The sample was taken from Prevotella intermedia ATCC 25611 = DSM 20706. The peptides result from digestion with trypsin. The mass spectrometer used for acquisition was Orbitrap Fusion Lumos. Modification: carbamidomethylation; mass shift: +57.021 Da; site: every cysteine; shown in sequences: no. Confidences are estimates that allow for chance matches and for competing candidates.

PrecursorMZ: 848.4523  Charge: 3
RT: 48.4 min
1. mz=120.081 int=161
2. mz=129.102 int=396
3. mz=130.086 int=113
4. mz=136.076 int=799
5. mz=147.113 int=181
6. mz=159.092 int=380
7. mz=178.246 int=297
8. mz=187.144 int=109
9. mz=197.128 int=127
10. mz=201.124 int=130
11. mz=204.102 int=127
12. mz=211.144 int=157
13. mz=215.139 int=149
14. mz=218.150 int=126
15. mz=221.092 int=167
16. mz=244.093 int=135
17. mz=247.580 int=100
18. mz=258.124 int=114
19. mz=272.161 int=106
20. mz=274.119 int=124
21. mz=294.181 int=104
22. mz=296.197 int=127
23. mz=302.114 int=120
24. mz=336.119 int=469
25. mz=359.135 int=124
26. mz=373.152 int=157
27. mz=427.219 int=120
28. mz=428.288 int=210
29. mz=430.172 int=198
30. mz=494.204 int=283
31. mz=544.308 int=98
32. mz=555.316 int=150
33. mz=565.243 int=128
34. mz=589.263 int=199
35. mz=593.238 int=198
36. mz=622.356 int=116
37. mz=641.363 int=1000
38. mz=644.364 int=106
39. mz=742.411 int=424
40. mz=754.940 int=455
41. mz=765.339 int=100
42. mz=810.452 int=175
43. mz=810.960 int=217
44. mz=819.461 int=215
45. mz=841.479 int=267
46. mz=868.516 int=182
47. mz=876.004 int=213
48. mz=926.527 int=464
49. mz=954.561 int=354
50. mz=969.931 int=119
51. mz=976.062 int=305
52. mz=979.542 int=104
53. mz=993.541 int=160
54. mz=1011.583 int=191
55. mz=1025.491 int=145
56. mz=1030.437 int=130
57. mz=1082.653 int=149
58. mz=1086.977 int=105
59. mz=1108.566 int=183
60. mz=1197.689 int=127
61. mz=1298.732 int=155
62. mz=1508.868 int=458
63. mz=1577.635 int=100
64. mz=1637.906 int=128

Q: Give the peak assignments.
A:
147.113 → y1 +K
218.150 → y2 +A
544.308 → y6
641.363 → y7 +P
742.411 → y8 +T
841.479 → y9 +V
954.561 → y10 +L
1082.653 → y11 +K
1197.689 → y12 +D
1298.732 → y13 +T
1508.868 → y15 +PL
754.940 → y15 2+
1637.906 → y16 +Q(deam)
819.461 → y16 2+
876.004 → y17 2+ +I
926.527 → y18 2+ +T
976.062 → y19 2+ +V
1011.583 → y20 2+ +A
221.092 → b2 +YG
336.119 → b3 +D
593.238 → b5 +WA
129.102 → y1-H2O
130.086 → y1-NH3
201.124 → y2-NH3
272.161 → y3-NH3
810.452 → y16-H2O 2+
565.243 → a5
187.144 → TI-CO internal
197.128 → TI-H2O internal
211.144 → PL internal
215.139 → TI internal
258.124 → WA internal
274.119 → DW-CO internal
302.114 → DW internal
359.135 → GDW internal
373.152 → DWA internal
427.219 → PLTD internal
430.172 → GDWA internal
555.316 → PLTDK internal
136.076 → immonium Y
159.092 → immonium W
810.960 → y16-H2O 2+ isotope

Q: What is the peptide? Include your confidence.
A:
- YGDWAVTIQ(deam)PLTDKLVTPPASAAK - almost certain

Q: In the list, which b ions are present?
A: b2, b3 and b5.

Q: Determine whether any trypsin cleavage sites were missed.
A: It contains 1, located after K14.